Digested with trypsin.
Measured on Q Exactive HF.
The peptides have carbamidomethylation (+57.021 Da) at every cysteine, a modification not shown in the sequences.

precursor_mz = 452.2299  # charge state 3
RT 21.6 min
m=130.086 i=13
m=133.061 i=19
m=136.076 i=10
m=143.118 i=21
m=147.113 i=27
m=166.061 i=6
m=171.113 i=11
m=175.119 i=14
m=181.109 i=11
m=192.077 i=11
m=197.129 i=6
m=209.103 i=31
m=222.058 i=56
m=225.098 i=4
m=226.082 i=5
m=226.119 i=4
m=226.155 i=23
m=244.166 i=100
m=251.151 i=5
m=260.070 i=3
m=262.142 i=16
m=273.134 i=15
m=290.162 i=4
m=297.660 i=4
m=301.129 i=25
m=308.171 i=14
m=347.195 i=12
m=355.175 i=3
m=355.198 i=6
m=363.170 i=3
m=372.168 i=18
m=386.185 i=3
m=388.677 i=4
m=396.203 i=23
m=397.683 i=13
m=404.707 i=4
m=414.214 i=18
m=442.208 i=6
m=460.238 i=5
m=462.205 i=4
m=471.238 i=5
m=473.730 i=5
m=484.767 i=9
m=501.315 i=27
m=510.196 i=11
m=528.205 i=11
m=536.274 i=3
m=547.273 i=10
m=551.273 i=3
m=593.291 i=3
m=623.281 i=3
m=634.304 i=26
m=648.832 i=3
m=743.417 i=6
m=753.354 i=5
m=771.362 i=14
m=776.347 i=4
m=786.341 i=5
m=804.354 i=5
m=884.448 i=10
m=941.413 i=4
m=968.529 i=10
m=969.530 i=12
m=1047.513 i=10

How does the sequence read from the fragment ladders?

Precursor record: m/z 452.2299 | charge 3+ | neutral mass 1353.668 Da.

In the y series, reading runs from the C-terminus and begins at water plus a proton (19.018):
y1 147.113: +128.095 = K
y2 244.166: +97.053 = P
y4 460.238: +216.072 = perhaps D + T, or E + S (order unknown)
y5 547.273: +87.035 = S
y6 634.304: +87.031 = S
y7 771.362: +137.058 = H
y8 884.448: +113.086 = L/I
y9 1047.513: +163.065 = Y
Gap from the last y ion to MH+: 307.16 = residues left unassigned

The b series is read from the N-terminus and starts from a proton (1.007):
b2 171.113: +170.106 = perhaps A + V, or G + L/I (order unknown)
b3 308.171: +137.058 = H
b4 471.238: +163.067 = Y

That gives (170.106 Da)HYLHSS(216.072 Da)PK; these steps do not settle the rest. L = Leu or Ile.

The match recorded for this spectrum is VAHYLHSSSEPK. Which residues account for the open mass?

170.106: VA, 170.106 by calculation
216.072: SE, 216.075 by calculation
Total: 1353.668 Da calculated, 1353.668 Da from the precursor.

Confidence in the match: very strong
Ions assigned: [(130.086, "y1-NH3"), (136.076, "imm(Y)"), (143.118, "a2"), (147.113, "y1"), (171.113, "b2"), (226.155, "y2-H2O"), (244.166, "y2"), (290.162, "b3-H2O"), (308.171, "b3"), (355.198, "y3-H2O"), (372.168, "int AHY"), (386.185, "y7^2"), (404.707, "b7^2"), (414.214, "int HYL"), (460.238, "y4"), (471.238, "b4"), (547.273, "y5"), (551.273, "int HYLH"), (634.304, "y6"), (753.354, "y7-H2O"), (771.362, "y7"), (884.448, "y8"), (1047.513, "y9")]